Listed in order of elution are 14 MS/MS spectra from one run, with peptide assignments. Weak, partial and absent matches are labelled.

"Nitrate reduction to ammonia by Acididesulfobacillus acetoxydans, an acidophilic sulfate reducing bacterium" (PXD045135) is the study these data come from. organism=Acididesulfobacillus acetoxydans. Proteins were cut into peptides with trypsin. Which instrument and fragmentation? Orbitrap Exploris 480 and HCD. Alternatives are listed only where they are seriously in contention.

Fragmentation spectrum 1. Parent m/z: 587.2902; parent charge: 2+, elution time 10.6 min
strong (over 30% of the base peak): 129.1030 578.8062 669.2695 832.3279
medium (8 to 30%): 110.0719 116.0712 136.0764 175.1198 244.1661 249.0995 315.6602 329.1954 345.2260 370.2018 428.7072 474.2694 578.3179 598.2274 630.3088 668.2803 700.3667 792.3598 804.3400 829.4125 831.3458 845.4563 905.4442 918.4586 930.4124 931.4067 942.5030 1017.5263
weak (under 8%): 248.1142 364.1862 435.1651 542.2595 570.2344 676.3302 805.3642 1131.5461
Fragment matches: none made
Possible identities: no confident match
Observed mass: 1172.566 Da

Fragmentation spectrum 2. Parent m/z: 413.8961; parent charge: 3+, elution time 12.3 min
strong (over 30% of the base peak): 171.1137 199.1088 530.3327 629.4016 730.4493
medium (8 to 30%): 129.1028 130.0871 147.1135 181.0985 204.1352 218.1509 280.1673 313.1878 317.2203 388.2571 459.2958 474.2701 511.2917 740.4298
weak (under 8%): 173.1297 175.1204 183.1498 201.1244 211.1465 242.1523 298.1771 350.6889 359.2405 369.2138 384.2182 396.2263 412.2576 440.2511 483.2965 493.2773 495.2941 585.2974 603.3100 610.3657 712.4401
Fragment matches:
- 175.1204: y1
- 359.2405: y3
- 474.2701: y4
- 603.3100: y5
- 350.6889: y6++
- 585.2974: y5-H2O
- 440.2511: b5-NH3
Possible identities:
  GTGKLT[-18.0106]PEDIAR [0.25]
  GT[-18.0106]GKLTPEDIAR [0.15]
The peaks do not settle the modification site.
Observed mass: 1238.666 Da

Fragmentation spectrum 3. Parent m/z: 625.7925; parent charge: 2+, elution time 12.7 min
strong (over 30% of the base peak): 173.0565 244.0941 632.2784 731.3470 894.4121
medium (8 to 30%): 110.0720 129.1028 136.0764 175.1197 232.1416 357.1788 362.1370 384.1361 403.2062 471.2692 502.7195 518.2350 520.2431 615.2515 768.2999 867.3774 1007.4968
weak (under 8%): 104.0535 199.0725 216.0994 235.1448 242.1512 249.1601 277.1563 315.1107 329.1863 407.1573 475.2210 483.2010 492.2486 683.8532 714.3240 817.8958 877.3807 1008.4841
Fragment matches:
- 175.1197: y1
- 232.1416: y2
- 403.2062: y4
- 518.2350: y5
- 632.2784: y6
- 731.3470: y7
- 894.4121: y8
- 1007.4968: y9
- 173.0565: b2
- 244.0941: b3
- 357.1788: b4
- 520.2431: b5
- 615.2515: y6-NH3
- 714.3240: y7-NH3
- 877.3807: y8-NH3
- 216.0994: a3
- 329.1863: a4
- 492.2486: a5
- 242.1512: int(GAL)
- 249.1601: int(LY-CO)
- 277.1563: int(LY)
- 136.0764: imm Y
Possible identities:
  DGALYVNN[+0.9840]GNGR [0.95]
  DGALYVNNGN[+0.9840]GR [0.05]
The peaks do not settle the modification site.
Formula: C51H79N17O20
Mass error: +1.4 ppm
Bond coverage: 9 of 11
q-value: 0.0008
Observed mass: 1249.570 Da

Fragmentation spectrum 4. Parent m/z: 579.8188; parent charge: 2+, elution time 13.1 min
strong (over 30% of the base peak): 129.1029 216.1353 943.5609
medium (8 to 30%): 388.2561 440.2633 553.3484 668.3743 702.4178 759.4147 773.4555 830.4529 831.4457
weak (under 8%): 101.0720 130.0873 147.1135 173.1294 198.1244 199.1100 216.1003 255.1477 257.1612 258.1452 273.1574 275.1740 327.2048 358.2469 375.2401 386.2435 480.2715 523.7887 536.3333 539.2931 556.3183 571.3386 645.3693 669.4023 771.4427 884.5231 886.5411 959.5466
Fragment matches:
- 375.2401: y3
- 645.3693: y6
- 759.4147: y7
- 830.4529: y8
- 216.1003: b3
- 101.0720: a2
Possible identities:
  GASLANGNVISR [0.85]
Formula: C47H83N17O17
Mass error: +6.7 ppm
Bond coverage: 5 of 11
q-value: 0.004
Observed mass: 1157.623 Da

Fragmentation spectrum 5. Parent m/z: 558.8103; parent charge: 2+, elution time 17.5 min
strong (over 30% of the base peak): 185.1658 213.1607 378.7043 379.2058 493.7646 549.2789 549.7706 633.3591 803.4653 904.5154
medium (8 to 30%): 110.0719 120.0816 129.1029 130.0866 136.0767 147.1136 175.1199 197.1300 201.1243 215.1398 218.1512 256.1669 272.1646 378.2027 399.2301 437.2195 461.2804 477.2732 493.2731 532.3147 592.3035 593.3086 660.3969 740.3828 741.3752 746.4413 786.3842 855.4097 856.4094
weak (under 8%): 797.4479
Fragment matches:
- 147.1136: y1
- 218.1512: y2
- 660.3969: y6
- 797.4479: y7
- 399.2301: y7++
- 477.2732: y9++
- 786.3842: b7
- 129.1029: y1-H2O
- 130.0866: y1-NH3
- 201.1243: y2-NH3
- 110.0719: imm H
- 136.0767: imm Y
Possible identities:
  YGVHTLDLAK [0.90]
Formula: C51H81N13O15
Mass error: +7.6 ppm
Bond coverage: 6 of 9
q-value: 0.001
Observed mass: 1115.606 Da

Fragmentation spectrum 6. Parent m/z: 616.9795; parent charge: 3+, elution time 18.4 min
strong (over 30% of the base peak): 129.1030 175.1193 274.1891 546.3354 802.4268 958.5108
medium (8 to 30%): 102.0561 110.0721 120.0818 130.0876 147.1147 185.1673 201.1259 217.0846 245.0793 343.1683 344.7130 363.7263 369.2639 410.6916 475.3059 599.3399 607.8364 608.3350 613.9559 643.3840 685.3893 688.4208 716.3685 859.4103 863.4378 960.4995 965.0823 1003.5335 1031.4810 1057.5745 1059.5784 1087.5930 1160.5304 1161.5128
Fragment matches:
- 147.1147: y1
- 475.3059: y4
- 546.3354: y5
- 688.4208: y7
- 344.7130: y7++
- 802.4268: y15++
- 245.0793: b2
- 1031.4810: b9
- 1160.5304: b10
- 129.1030: y1-H2O
- 130.0876: y1-NH3
- 217.0846: a2
- 343.1683: int(AEAA)
- 102.0561: imm E
Possible identities:
  DETEDRITAEAAAATRK isolated at M+1 [0.90]
Formula: C74H126N24O31
Bond coverage: 6 of 16
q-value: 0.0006
Observed mass: 1847.917 Da (M+1 peak)

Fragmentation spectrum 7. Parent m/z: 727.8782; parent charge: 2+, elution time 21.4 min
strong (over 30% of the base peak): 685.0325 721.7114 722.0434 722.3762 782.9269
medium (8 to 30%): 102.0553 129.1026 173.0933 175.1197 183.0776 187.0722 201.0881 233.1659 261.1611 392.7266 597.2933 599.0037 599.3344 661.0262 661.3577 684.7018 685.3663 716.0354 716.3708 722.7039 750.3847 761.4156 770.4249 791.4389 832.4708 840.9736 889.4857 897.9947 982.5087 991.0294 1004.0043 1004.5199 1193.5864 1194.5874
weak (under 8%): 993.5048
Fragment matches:
- 175.1197: y1
- 750.3847: y6
- 993.5048: y8
- 1193.5864: y10
- 597.2933: y10++
- 261.1611: b2
- 233.1659: a2
- 102.0553: imm E
- 1194.5874: y10 13C
Possible identities:
  FLAEDKGEIFER isolated at M+1 [0.70]
Observed mass: 1453.742 Da (M+1 peak)

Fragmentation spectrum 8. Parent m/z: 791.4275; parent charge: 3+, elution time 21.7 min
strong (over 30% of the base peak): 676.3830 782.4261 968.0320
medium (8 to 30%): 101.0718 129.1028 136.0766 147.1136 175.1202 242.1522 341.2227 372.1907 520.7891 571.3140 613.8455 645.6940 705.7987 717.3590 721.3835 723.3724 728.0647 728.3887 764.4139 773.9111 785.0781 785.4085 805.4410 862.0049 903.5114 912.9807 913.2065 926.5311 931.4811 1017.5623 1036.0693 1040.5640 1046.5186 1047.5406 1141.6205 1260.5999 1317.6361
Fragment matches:
- 175.1202: y1
- 717.3590: y6
- 931.4811: y8
- 1046.5186: y9
- 1260.5999: y11
- 1317.6361: y12
- 723.3724: y13++
- 1036.0693: y19++
- 372.1907: b4
- 926.5311: b9
- 613.8455: b12++
- 785.4085: prec-NH3+++
- 101.0718: imm Q
Possible identities:
  TAQAKELLAKGDVDTINEAVER isolated at M+1 [0.90]
Formula: C100H171N29O37
Bond coverage: 10 of 21
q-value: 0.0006
Observed mass: 2371.261 Da (M+1 peak)

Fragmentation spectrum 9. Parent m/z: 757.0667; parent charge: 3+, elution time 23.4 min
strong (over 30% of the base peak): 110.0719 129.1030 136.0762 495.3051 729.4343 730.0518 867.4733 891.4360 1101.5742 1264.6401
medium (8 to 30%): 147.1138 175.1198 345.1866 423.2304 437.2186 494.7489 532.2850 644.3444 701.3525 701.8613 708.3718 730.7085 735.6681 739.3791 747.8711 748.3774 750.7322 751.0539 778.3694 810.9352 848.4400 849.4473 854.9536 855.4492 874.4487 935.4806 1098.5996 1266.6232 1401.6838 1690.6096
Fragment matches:
- 147.1138: y1
- 423.2304: y3
- 867.4733: y7
- 891.4360: b8
- 494.7489: b9++
- 1101.5742: b10
- 1264.6401: b11
- 701.3525: b12++
- 854.9536: b15++
- 129.1030: y1-H2O
- 437.2186: b8-H2O++
- 751.0539: prec-NH3+++
- 110.0719: imm H
- 136.0762: imm Y
- 855.4492: b15++ 13C
Possible identities:
  RYNGIEASPLYHPPLHFEK isolated at M+1 [0.90]
Formula: C106H154N28O28
Bond coverage: 8 of 18
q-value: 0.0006
Observed mass: 2268.178 Da (M+1 peak)

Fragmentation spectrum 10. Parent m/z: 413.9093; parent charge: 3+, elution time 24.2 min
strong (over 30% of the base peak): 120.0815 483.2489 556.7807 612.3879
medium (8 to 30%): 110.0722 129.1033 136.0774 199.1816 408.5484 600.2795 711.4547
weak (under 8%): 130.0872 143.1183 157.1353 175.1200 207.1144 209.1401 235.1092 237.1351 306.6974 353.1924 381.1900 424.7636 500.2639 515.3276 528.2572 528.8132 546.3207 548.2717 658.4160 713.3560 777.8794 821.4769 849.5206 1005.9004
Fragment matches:
- 175.1200: y1
- 515.3276: y4
- 612.3879: y5
- 306.6974: y5++
- 711.4547: y6
- 424.7636: y7++
- 546.3207: y10++
- 528.2572: b5
- 500.2639: a5
- 381.1900: int(GSVH)
- 110.0722: imm H
- 120.0815: imm F
Possible identities:
  FGSVHVPNLIR isolated at M+1 [0.99]
Formula: C57H91N17O14
Bond coverage: 6 of 10
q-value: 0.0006
Observed mass: 1238.706 Da (M+1 peak)

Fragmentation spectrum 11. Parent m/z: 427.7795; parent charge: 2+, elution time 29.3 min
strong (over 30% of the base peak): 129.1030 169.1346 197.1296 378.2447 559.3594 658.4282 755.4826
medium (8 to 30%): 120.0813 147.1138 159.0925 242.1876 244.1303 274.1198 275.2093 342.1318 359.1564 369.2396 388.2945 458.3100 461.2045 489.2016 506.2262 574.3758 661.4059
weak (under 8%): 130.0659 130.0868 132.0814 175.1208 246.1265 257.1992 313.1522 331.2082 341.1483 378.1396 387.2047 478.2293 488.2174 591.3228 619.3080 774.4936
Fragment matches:
- 175.1208: y1
- 458.3100: y4
- 559.3594: y5
- 658.4282: y6
- 755.4826: y7
- 378.2447: y7++
- 197.1296: b2
- 369.2396: y7-H2O++
- 169.1346: a2
Possible identities:
  VPVTGLLR [0.99]
Formula: C39H71N11O10
Mass error: +6.9 ppm
Bond coverage: 5 of 7
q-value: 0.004
Observed mass: 853.544 Da

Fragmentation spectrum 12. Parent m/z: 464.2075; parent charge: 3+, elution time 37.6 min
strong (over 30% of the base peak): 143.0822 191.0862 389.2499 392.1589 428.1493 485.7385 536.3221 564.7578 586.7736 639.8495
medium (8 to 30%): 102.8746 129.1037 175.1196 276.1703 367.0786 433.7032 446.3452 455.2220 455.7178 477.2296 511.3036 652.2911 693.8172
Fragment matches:
- 175.1196: y1
- 276.1703: y2
- 389.2499: y3
- 536.3221: y4
- 485.7385: y8++
- 586.7736: y10++
- 652.2911: y11++
- 477.2296: y8-NH3++
- 191.0862: a2
Possible identities:
  SMSDPIADFLTR plus a calcium ion in place of two protons (+37.947 Da), site not determined [0.90]
Observed mass: 1389.601 Da

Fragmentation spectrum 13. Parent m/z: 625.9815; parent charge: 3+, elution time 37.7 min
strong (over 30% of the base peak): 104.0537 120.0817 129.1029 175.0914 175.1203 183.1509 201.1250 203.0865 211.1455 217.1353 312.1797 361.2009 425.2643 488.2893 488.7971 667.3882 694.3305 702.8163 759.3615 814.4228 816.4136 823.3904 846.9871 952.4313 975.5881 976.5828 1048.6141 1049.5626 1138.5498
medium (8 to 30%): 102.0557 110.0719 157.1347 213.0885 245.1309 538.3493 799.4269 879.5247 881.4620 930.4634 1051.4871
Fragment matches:
- 175.1203: y1
- 312.1797: y2
- 425.2643: y3
- 538.3493: y4
- 667.3882: y5
- 814.4228: y6
- 702.8163: y11++
- 759.3615: y12++
- 245.1309: b2
- 930.4634: b8
- 217.1353: a2
- 102.0557: imm E
- 104.0537: imm M
- 110.0719: imm H
- 120.0817: imm F
Possible identities:
  FPLLSDQEMM[+15.9949]ELLHR isolated at M+1 [0.90]
  FPLLSDQEM[+15.9949]MELLHR isolated at M+1 [0.05]
The peaks do not settle the modification site.
Formula: C82H131N21O25S2
Bond coverage: 10 of 14
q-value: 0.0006
Observed mass: 1874.923 Da (M+1 peak)

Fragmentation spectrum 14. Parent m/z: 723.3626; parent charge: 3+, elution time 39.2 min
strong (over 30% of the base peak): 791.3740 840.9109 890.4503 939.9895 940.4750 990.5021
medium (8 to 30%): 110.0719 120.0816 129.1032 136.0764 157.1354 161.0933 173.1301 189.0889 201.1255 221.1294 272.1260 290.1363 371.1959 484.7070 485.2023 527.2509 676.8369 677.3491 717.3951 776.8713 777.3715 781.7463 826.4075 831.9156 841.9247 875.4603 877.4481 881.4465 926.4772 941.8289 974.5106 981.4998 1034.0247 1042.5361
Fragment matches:
- 877.4481: y7
- 974.5106: y8
- 791.3740: y14++
- 840.9109: y15++
- 890.4503: y16++
- 939.9895: y17++
- 990.5021: y18++
- 1034.0247: y19++
- 189.0889: b2
- 290.1363: b3
- 129.1032: y1-H2O
- 831.9156: y15-H2O++
- 881.4465: y16-H2O++
- 981.4998: y18-H2O++
- 272.1260: b3-H2O
- 371.1959: b4-H2O
- 161.0933: a2
- 173.1301: int(TV-CO)
- 201.1255: int(TV)
- 110.0719: imm H
- 120.0816: imm F
Possible identities:
  TSTVVVGGDNLLPFLHFEGK, carrying a calcium ion in place of two protons (+37.947 Da) at an undetermined site [0.40]
Observed mass: 2167.066 Da